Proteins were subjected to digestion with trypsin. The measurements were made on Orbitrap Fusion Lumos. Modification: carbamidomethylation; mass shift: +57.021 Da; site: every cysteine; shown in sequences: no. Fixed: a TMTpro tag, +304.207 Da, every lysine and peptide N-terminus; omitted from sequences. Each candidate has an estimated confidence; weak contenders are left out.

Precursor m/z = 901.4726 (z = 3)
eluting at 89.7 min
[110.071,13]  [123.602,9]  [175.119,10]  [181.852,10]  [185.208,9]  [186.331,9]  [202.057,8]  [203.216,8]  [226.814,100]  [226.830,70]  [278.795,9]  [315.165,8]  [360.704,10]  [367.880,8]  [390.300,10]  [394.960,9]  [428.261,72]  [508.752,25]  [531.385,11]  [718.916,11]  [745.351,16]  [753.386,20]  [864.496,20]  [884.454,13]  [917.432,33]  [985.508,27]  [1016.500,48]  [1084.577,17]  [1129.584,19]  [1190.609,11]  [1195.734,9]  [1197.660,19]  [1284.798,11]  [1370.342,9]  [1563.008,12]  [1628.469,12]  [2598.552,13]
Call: YYGN(deam)GGVLVNYLVTNNLDPVGR
Conf.: moderate
Ions assigned:
175.119 → y1
428.261 → y4
884.454 → y8
985.508 → y9
1084.577 → y10
1197.660 → y11
917.432 → b6
1016.500 → b7
1129.584 → b8
753.386 → y7-NH3
315.165 → internal-VTN